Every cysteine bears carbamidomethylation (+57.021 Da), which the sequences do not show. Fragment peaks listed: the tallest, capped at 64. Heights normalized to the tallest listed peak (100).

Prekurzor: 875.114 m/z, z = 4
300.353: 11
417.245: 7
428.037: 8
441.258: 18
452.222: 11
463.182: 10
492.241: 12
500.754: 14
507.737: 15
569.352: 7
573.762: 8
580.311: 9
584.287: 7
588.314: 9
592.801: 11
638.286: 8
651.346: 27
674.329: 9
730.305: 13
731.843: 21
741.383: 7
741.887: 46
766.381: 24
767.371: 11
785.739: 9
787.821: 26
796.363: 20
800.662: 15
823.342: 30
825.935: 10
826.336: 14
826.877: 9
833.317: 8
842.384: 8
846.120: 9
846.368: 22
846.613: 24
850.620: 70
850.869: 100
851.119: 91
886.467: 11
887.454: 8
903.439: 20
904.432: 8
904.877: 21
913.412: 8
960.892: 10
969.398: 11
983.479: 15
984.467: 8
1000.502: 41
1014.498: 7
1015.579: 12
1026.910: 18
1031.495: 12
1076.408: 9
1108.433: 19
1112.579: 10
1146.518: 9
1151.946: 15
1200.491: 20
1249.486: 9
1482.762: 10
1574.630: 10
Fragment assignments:
y_3	417.245
b_4	441.258
y_7^2	452.222
internal PSYD	463.182
b_9-NH3^2	492.241
b_9^2	500.754
y_8-NH3^2	507.737
b_5	569.352
y_9^2	573.762
y_4	580.311
b_11-NH3^2	584.287
b_11^2	592.801
y_10^2	638.286
y_5	651.346
b_12^2	674.329
y_12-H3PO4^2	730.305
b_13^2	731.843
y_6	766.381
y_13-H3PO4^2	787.821
b_14^2	796.363
y_14-H3PO4^2	823.342
y_20^3	833.317
parent-H3PO4^4	850.620
parent-H3PO4^4 13C	850.869
parent-H3PO4^4 13C2	851.119
b_8	886.467
y_7	903.439
y_15-H3PO4^2	904.877
b_16^2	913.412
y_16-H3PO4^2	969.398
b_9-NH3	983.479
b_9	1000.502
y_17-H3PO4^2	1026.910
y_8	1031.495
b_28^3	1108.433
y_9	1146.518
y_19-H3PO4^2	1151.946
y_20-H3PO4^2	1200.491
y_20^2	1249.486
y_13-H3PO4	1574.630
ID: NRGLKEGMNPSYDEYADS(+79.97)DEDQHDAYLER
Match probability: 99%
Mods: phosphorylation on S18; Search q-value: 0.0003; From protein: FACT complex subunit SSRP1 (SSRP1, Q08945); Protein positions: 427-455; Protein's organism: Homo sapiens; Precursor neutral mass: 3496.427 Da; Residues whose order the peaks leave open: N1-L4, E6-M8, P10-S11, Y15-A16, D17-D19, L27-E28

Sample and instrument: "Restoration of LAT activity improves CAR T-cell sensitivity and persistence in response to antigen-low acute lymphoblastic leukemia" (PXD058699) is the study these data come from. Taxonomy: Homo sapiens. Recorded for this sample: strain: Jurkat (CD22BBz CAR clone) co-incubated with NALM6; material: cells; time: 15 min co-incubation; extract: phosphopeptides (TiO2 and Fe-NTA enrichment); fraction: high pH fraction 11. The protein sample was treated with trypsin for digestion. MS instrument: Q Exactive HF-X | fragmentation: HCD.